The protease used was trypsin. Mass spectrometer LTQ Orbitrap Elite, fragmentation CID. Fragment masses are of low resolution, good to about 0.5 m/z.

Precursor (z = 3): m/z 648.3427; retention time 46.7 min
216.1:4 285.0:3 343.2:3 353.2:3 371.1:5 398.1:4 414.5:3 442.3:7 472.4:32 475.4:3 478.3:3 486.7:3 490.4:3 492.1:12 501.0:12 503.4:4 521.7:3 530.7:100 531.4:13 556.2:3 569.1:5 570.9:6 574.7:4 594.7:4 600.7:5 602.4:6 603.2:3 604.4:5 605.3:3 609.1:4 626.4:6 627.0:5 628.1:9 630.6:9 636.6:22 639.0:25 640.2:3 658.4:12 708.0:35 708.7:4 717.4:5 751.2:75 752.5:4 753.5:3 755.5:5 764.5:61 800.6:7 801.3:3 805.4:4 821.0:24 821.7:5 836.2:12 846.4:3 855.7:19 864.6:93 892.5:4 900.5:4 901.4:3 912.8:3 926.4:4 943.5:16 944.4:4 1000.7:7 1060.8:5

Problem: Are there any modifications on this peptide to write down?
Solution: Negative.

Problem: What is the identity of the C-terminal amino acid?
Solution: Lysine (K)

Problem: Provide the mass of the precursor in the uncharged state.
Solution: It is 1942.006 Da, since (m/z − 1.00728) × 3 gives that value.

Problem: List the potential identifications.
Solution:
- TNSLLVRDTPEDIDNIK (confident)

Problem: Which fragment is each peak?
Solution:
602.4,y_5
717.4,y_6
846.4,y_7
943.5,y_8
472.4,y_8++
658.4,y_11++
708.0,y_12++
764.5,y_13++
821.0,y_14++
864.6,y_15++
216.1,b_2
1000.7,b_9
501.0,b_9++
855.7,y_15-H2O++
603.2,y_5 iso1
944.4,y_8 iso1

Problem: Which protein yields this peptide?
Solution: Fimbrial protein (BAE30_09295, A0A1E7YUJ3), residues 285 to 301.

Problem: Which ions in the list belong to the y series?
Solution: y5, y6, y7, y8, y11, y12, y13, y14 and y15.